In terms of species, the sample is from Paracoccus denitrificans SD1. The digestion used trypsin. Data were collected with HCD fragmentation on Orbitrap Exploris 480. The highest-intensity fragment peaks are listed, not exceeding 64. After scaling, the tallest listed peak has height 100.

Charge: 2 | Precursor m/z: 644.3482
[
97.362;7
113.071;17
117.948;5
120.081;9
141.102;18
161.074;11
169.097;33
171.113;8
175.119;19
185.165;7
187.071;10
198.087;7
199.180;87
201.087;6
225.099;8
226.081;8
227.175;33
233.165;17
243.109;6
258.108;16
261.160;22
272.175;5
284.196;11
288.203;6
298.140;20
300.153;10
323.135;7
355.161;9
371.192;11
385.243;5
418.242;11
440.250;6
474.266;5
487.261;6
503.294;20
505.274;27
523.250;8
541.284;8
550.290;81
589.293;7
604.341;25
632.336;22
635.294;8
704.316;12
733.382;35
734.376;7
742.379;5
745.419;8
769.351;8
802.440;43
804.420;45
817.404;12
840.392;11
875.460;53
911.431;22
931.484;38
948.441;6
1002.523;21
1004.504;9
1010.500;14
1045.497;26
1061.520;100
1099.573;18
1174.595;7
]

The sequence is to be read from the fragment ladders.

Precursor m/z 644.3482 at 2+ works out to 1286.682 Da neutral mass.

With water plus a proton (19.018) as the starting point, the y ladder from the C-terminus reads:
y1 175.119: +156.101 = R
y? 418.242: +243.123 = a gap consistent with D + K, or R + S
y? 505.274: +87.032 = S
y? 604.341: +99.067 = V
y? 733.382: +129.041 = E
y? 804.420: +71.038 = A
y? 875.460: +71.040 = A
y? 1004.504: +129.044 = E
y? 1061.520: +57.016 = G
y? 1174.595: +113.075 = L/I
The last y ion falls 113.09 short of MH+, which corresponds to L/I

b fragments, read from the N-terminus, starting with one proton (1.007):
b2 227.175: +226.168 = a mass that would fit L/I + L/I
b3 284.196: +57.021 = G

So far the sequence reads LLGEAAEVS<243.123>R, with masses in place of the unread parts. Read L as L or I.

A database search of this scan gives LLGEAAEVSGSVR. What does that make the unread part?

Gap 243.123 -> GSV (243.122)
Whole peptide: calculated 1286.683 Da, measured 1286.682.

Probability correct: 99%
Fragment matches: 175.119 = y1, 418.242 = y4, 505.274 = y5, 604.341 = y6, 733.382 = y7, 804.420 = y8, 875.460 = y9, 1004.504 = y10, 1061.520 = y11, 1174.595 = y12, 227.175 = b2, 284.196 = b3, 487.261 = y5-H2O, 199.180 = a2, 258.108 = internal GEA, 300.153 = internal LGE, 371.192 = internal LGEA
Probable co-eluting peptide: QNPMLDDGELR (2+), giving 243.109 = b2, 288.203 = y2, 474.266 = y4, 589.293 = y5, 704.316 = y6, 817.404 = y7, 948.441 = y8, 1045.497 = y9